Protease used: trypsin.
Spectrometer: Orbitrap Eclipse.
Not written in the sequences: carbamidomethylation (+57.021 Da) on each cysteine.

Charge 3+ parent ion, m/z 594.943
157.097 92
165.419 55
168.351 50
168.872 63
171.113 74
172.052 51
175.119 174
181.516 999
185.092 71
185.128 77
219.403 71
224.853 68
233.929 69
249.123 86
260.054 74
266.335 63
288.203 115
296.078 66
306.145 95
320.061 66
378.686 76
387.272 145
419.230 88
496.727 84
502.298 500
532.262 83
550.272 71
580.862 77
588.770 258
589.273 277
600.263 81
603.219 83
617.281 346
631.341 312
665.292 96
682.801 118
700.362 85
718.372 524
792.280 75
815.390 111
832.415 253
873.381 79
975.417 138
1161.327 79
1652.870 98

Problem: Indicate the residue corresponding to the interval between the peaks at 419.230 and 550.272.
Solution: Measured gap 131.042 versus residue mass 131.040: a match to methionine (M).

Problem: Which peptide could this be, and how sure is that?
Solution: LGFTMGPSCNSEDVLR
P(correct): 99%

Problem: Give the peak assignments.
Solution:
175.119,y1
288.203,y2
387.272,y3
502.298,y4
631.341,y5
718.372,y6
832.415,y7
496.727,y8++
588.770,y10++
617.281,y11++
682.801,y12++
171.113,b2
419.230,b4
550.272,b5
700.362,y6-H2O
815.390,y7-NH3
975.417,y8-NH3
532.262,b5-H2O
589.273,precursor-NH3+++
157.097,int. PS-CO
185.092,int. PS
249.123,int. FT
306.145,int. GFT

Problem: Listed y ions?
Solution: y1, y2, y3, y4, y5, y6, y7, y8, y10, y11 and y12.

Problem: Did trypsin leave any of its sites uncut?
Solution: No, none.

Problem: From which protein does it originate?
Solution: Pyruvate kinase (CHLRE_05g234700v5, A0A2K3DST4), residues 1814 to 1829.